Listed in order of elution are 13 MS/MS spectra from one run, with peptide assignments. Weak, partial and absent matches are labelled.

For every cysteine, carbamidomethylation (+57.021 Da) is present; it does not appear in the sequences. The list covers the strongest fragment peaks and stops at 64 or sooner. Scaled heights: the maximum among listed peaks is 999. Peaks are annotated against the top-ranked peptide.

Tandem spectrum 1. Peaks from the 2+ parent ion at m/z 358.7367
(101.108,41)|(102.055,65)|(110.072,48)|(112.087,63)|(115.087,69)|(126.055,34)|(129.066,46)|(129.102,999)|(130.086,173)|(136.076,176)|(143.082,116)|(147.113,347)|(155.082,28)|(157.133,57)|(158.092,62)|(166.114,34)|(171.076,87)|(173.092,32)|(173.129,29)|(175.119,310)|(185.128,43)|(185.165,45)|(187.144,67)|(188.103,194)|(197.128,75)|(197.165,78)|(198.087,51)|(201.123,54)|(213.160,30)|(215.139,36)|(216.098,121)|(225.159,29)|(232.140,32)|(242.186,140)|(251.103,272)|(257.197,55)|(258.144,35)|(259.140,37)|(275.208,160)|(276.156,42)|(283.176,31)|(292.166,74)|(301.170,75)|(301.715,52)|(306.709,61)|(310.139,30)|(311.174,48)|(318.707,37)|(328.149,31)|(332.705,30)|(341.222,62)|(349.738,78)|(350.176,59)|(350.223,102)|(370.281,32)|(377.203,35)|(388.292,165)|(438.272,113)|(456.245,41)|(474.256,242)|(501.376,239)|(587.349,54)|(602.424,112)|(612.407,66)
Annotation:
m/z 101.108: immonium K
m/z 129.102: y1-H2O+
m/z 130.086: y1-NH3+
m/z 147.113: y1+
m/z 173.129: a2+
m/z 201.123: b2+
m/z 257.197: y2-H2O+
m/z 258.144: b3+
m/z 275.208: y2+
m/z 311.174: b4-H2O+
m/z 350.223: p-NH3++
m/z 370.281: y3-H2O+
m/z 388.292: y3+
Assignment: TVGALKK
Est. probability: 35%
Also possible: VSAALKK (confidence 10%); AAVSLKK (confidence 5%)

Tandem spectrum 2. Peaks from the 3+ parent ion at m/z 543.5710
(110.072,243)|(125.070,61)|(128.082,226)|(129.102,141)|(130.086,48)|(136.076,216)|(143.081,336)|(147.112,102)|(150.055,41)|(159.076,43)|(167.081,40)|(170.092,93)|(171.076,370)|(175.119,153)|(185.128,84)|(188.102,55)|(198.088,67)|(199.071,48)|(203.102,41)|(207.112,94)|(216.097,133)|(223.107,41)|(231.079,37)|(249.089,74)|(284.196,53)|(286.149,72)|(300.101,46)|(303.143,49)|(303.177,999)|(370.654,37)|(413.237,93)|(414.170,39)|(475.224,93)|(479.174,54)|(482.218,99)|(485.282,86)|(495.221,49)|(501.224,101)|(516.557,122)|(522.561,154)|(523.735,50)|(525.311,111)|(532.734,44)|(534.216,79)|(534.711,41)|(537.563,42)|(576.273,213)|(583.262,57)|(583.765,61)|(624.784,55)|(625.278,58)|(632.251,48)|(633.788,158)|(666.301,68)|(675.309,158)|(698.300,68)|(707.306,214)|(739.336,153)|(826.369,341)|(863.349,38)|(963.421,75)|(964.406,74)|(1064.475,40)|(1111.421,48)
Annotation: nothing assigned
Assignment: no peptide assigned

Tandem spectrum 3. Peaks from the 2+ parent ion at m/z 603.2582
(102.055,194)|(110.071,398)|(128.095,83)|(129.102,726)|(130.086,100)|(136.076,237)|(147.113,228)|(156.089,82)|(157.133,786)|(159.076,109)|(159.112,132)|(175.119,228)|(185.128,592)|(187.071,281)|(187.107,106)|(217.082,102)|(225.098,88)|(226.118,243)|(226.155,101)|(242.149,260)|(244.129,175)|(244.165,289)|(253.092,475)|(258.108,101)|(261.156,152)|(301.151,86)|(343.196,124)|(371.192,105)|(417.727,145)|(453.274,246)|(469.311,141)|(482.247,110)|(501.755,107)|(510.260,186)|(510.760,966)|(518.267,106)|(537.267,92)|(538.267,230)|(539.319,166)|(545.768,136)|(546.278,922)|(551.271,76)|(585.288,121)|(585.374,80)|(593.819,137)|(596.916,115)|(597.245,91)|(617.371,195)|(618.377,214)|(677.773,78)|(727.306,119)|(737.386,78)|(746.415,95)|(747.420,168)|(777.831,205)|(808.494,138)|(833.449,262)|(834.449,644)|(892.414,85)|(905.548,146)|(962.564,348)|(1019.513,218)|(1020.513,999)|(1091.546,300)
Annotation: nothing assigned
Assignment: no reliable match
Part of the spectrum fits: DKGPPIEPKPK, 2+, precursor 603.35. Ions: y1+ 147.113, b2+ 244.129, y2+ 244.165, b3+ 301.151, y4+ 469.311, b7+ 737.386, y7+ 808.494, y8+ 905.548, y9+ 962.564

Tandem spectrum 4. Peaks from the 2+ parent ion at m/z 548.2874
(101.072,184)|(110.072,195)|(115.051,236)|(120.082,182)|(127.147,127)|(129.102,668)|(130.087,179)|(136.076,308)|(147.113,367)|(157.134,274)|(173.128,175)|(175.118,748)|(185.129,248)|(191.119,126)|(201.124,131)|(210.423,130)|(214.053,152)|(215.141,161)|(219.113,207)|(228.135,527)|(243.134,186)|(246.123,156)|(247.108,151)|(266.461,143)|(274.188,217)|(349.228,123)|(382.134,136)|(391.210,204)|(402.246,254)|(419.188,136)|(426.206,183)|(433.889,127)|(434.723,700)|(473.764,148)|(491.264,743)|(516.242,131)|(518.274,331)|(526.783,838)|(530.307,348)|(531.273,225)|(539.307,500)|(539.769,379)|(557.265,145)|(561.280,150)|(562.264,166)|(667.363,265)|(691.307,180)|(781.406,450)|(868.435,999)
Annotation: nothing assigned
Assignment: unidentified

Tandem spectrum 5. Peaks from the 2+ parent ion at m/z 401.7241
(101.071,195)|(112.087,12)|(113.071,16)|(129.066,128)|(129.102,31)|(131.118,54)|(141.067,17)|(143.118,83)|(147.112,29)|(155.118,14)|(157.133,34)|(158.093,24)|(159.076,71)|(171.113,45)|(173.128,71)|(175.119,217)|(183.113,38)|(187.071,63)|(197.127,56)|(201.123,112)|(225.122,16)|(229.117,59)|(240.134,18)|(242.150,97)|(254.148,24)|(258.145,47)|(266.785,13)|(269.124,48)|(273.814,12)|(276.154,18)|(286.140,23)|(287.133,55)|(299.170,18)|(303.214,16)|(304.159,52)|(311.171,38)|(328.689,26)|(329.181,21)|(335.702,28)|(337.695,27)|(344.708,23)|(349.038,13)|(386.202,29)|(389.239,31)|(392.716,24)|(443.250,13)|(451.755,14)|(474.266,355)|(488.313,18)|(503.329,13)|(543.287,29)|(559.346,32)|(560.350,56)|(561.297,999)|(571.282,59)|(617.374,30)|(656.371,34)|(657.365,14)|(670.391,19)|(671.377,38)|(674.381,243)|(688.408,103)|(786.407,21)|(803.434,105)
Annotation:
m/z 101.071: a2+
m/z 112.087: immonium R-NH3
m/z 129.066: b2+
m/z 141.067: internal SA-H2O
m/z 143.118: internal AV-CO
m/z 158.093: y1-NH3+
m/z 159.076: internal SA
m/z 171.113: internal AV
m/z 173.128: internal LS-CO
m/z 175.119: y1+
m/z 183.113: internal LS-H2O
m/z 201.123: internal LS
m/z 229.117: internal VE
m/z 240.134: internal SAV-H2O
m/z 242.150: b3+
m/z 258.145: internal SAV
m/z 287.133: y2-NH3+
m/z 304.159: y2+
m/z 311.171: b4-H2O+
m/z 328.689: y6-H2O++
m/z 329.181: b4+
m/z 337.695: y6++
m/z 386.202: y3-NH3+
m/z 392.716: p-H2O++
m/z 474.266: y4+
m/z 543.287: y5-H2O+
m/z 561.297: y5+
m/z 656.371: y6-H2O+
m/z 674.381: y6+
Assignment: GALSAVER
Est. probability: 85%
Also possible: none
Elemental formula: C33H59N11O12
Precursor mass error: -1.0 ppm
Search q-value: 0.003
Organism: Marchantia polymorpha

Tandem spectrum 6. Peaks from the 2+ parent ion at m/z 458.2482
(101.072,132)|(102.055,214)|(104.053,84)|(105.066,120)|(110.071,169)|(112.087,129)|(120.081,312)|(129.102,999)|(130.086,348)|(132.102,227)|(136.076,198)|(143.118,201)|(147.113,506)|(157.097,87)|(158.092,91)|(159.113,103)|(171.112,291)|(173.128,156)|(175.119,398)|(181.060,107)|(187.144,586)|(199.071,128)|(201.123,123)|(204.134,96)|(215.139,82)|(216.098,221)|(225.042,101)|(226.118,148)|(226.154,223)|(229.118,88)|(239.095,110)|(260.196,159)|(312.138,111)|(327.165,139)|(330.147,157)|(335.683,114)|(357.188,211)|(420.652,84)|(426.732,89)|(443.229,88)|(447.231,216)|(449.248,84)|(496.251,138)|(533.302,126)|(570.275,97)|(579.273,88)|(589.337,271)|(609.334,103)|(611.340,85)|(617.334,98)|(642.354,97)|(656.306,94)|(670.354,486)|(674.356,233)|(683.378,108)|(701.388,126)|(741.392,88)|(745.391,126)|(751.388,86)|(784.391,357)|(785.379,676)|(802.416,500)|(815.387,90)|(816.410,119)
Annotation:
m/z 102.055: immonium E
m/z 112.087: immonium R-NH3
m/z 132.102: y1+
m/z 173.128: a2+
m/z 201.123: b2+
m/z 229.118: y2-NH3+
m/z 327.165: b6-NH3++
m/z 335.683: b6++
m/z 449.248: p-H2O++
m/z 642.354: a6+
m/z 670.354: b6+
m/z 784.391: b7+
m/z 816.410: y7+
Assignment: VTRPSENL
Est. probability: 40%
Also possible: none
Likely interfering peptide: IGAGGLGTGGR, 2+, precursor 458.25. Ions: b2+ 171.112, y1+ 175.119, y5+ 447.231, y7+ 617.334, y8+ 674.356, b10+ 741.392, y9+ 745.391, y10+ 802.416

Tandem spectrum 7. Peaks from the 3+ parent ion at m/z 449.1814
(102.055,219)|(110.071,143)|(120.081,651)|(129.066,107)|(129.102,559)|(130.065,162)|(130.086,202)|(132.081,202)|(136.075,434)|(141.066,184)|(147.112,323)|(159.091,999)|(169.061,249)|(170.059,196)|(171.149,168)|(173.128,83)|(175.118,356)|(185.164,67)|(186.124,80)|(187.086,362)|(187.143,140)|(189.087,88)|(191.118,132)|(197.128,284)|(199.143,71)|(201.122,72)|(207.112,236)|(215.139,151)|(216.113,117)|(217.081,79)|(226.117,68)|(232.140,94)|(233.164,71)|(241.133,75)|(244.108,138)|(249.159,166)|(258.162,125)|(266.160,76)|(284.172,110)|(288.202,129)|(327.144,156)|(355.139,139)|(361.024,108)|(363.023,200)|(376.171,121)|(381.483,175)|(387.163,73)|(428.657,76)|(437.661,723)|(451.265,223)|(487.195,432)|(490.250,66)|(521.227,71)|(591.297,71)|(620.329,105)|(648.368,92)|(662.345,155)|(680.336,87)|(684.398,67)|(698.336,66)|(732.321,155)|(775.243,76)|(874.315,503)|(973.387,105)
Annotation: nothing assigned
Assignment: no peptide assigned

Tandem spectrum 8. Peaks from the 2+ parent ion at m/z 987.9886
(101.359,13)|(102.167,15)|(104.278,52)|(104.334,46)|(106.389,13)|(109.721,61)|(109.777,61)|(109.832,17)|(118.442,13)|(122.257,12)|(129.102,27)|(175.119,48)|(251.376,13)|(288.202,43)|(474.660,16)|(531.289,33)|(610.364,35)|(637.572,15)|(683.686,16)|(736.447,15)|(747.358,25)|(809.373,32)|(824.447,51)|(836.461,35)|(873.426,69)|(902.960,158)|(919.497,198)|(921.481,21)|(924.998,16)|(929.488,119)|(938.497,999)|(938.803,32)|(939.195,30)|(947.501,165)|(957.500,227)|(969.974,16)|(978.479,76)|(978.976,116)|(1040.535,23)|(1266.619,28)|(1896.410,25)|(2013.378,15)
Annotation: nothing assigned
Assignment: unidentified

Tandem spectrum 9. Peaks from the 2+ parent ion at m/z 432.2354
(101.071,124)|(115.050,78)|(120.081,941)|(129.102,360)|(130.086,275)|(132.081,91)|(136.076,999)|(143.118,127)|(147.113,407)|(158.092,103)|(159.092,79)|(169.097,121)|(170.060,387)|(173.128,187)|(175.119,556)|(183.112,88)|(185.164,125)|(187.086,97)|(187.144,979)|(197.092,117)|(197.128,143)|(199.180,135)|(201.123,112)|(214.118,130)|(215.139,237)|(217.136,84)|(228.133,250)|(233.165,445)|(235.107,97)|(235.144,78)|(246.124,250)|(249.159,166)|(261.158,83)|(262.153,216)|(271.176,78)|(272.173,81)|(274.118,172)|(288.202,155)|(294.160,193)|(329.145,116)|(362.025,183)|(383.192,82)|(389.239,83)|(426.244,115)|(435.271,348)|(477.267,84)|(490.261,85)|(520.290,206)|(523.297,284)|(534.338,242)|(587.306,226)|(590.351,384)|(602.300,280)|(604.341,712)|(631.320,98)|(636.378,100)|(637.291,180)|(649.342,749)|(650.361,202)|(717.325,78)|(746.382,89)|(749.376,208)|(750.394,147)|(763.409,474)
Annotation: nothing assigned
Assignment: no confident match

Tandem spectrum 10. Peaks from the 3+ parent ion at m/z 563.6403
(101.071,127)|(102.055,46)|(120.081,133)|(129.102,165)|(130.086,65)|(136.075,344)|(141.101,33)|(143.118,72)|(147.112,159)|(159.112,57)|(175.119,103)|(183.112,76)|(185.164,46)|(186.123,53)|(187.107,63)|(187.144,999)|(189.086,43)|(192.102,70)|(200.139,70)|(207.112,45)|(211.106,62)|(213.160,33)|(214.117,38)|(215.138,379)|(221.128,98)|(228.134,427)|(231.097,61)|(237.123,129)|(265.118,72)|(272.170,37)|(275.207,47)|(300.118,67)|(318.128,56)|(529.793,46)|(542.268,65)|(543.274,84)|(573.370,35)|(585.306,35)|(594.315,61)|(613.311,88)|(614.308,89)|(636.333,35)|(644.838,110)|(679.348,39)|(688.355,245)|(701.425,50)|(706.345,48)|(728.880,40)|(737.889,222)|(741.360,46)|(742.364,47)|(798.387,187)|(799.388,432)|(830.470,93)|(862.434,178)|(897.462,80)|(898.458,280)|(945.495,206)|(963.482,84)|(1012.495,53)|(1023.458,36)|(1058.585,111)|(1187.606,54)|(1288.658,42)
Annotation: nothing assigned
Assignment: unknown

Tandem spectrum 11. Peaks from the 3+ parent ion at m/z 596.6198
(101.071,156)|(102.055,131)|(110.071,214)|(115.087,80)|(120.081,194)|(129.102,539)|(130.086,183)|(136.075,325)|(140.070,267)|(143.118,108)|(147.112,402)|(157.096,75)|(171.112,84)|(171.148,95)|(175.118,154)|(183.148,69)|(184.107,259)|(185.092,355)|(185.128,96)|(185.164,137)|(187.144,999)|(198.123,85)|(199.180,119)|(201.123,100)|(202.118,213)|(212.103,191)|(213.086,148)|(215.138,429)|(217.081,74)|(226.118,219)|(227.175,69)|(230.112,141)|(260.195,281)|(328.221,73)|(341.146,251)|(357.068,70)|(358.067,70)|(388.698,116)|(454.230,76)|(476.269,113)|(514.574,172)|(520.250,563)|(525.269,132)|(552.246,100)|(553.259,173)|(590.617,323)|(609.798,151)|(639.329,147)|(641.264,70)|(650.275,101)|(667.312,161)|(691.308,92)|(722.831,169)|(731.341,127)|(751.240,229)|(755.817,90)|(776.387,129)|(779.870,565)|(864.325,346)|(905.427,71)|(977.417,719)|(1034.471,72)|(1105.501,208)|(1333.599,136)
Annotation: nothing assigned
Assignment: none found

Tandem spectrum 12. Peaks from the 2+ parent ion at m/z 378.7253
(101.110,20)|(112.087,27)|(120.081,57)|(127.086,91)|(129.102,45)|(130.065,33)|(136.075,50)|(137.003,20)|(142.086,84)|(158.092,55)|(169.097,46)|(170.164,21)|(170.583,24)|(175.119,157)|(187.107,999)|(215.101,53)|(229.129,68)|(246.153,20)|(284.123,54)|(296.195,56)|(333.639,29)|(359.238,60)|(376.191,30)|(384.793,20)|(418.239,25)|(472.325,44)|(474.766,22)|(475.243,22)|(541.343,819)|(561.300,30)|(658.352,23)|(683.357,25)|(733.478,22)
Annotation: nothing assigned
Assignment: no peptide assigned

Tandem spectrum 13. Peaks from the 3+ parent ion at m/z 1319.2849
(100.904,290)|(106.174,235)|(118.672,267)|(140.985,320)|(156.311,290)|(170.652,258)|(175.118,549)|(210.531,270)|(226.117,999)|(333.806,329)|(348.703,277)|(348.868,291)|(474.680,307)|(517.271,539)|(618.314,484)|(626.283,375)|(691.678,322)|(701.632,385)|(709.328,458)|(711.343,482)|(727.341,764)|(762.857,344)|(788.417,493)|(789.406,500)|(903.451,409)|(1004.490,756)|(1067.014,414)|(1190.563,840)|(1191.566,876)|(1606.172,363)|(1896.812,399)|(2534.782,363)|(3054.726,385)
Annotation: nothing assigned
Assignment: not identified

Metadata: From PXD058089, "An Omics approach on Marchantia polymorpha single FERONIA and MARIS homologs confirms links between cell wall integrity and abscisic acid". The sample is from Marchantia polymorpha. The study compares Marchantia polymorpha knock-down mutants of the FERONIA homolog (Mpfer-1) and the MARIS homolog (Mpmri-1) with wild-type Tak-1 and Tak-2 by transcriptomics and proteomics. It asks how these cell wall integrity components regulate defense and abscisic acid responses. Experimental condition: run type: fraction series; material: thallus with rhizoids; pooled conditions: Tak-1, Tak-2, Mpfer-1, Mpmri-1; extract: strong cation exchange fractionation; fraction: SCX fraction 7. The proteins were cleaved with trypsin. Note that the data were acquired on Q Exactive Plus with HCD fragmentation.